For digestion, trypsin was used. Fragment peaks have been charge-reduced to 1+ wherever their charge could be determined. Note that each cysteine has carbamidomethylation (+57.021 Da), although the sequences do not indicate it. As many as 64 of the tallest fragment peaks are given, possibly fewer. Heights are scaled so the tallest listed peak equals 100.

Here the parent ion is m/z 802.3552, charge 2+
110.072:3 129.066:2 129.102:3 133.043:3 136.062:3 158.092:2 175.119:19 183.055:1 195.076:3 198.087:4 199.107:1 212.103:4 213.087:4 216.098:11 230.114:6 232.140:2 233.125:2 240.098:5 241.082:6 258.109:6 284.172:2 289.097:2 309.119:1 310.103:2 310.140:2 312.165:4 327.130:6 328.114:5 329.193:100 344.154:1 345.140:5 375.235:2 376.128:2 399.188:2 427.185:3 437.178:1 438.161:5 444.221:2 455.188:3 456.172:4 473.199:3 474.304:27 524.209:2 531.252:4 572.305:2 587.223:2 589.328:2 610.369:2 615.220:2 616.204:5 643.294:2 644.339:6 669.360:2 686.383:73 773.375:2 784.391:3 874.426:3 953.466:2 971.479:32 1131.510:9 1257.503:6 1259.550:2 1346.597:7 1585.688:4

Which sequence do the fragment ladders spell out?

From precursor m/z 802.3552 and charge 2+, the neutral mass comes to 1602.696 Da.

y series | from C-terminus | start H2O + H+ (19.018):
y1 175.119: +156.101 = R
y2 232.140: +57.021 = G
y3 329.193: +97.053 = P
y4 444.221: +115.028 = D
y5 531.252: +87.031 = S
y6 644.339: +113.087 = L/I
y7 773.375: +129.036 = E
y8 874.426: +101.051 = T
y9 971.479: +97.053 = P
y10 1131.510: +160.031 = C(+57.02)
y12 1346.597: +215.087 = a gap that may be N + T, or Q + S (this step gives no order)
Going from the last y ion to the whole peptide (MH+): 257.11 = a gap that may be A + W, or E + Q (this step gives no order)

Stepping through the b ions from the N-terminus, beginning from a proton (1.007):
b2 258.109: +257.102 = a gap that may be A + W, or C(+57.02) + P, or E + Q (this step gives no order)
b3 345.140: +87.031 = S
b4 473.199: +128.059 = Q

That gives [257.102]SQCPTELSDPGR; these steps do not settle the rest. I and L are not distinguished.

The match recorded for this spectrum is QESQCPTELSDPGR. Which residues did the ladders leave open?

257.102 Da is QE, whose residues add up to 257.101.
Whole peptide: calculated 1602.694 Da, measured 1602.696.

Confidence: 99%
Explained peaks: 175.119 [y1 +R], 232.140 [y2 +G], 329.193 [y3 +P], 444.221 [y4 +D], 531.252 [y5 +S], 644.339 [y6 +L], 773.375 [y7 +E], 874.426 [y8 +T], 971.479 [y9 +P], 1131.510 [y10 +C], 1346.597 [y12 +SQ], 258.109 [b2 +QE], 345.140 [b3 +S], 473.199 [b4 +Q], 158.092 [y1-NH3], 312.165 [y3-NH3], 953.466 [y9-H2O], 240.098 [b2-H2O], 241.082 [b2-NH3], 327.130 [b3-H2O], 328.114 [b3-NH3], 455.188 [b4-H2O], 456.172 [b4-NH3], 615.220 [b5-H2O], 616.204 [b5-NH3], 1257.503 [b11-H2O], 230.114 [a2], 198.087 [internal-SQ-H2O], 199.107 [internal-PT], 213.087 [internal-DP], 216.098 [internal-SQ], 289.097 [internal-QC], 376.128 [internal-SQC], 643.294 [internal-PTELSD], 133.043 [imm(C(cam))]